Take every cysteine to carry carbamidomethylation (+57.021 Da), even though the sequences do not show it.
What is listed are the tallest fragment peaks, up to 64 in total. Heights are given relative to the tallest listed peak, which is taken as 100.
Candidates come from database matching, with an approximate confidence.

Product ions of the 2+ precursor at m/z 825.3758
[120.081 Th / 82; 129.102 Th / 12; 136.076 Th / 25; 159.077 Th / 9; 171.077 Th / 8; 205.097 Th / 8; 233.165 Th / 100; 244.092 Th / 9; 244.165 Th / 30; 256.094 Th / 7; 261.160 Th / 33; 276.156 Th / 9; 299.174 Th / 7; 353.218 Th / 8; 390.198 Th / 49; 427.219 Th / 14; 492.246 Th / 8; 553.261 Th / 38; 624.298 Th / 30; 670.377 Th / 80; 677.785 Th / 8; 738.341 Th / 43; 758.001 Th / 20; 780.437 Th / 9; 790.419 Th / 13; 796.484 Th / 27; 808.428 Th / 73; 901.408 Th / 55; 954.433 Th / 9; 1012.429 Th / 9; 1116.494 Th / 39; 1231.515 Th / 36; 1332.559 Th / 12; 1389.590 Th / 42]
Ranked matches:
  IFGTDSQYNAYNEK | 99%
Theoretical neutral mass: 1648.7369 Da
Backbone bonds with an ion: 10 of 13
Source protein: Methylsterol monooxygenase 1 (MSMO1, Q15800)
Location: 271-284
Order taken from the database: I1-F2, S6-Q7, E13-K14
Peak annotations: 233.165 a2, 120.081 immonium F, 901.408 y7, 390.198 y3, 738.341 y6, 1389.590 y12, 1116.494 y9, 553.261 y4, 1231.515 y10, 261.160 b2, 624.298 y5, 136.076 immonium Y, 129.102 y1-H2O, 1332.559 y11, 1012.429 y8-NH3, 276.156 y2, 159.077 internal GT, 244.092 internal NE, 205.097 internal FG

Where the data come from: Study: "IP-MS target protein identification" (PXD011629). The sample: material: SDS-PAGE gel band of immunoprecipitate; treatment: immunoprecipitation with monoclonal antibody; extract: antibody pull-down, in-gel digest. enzyme=trypsin. Peptides were fragmented with HCD.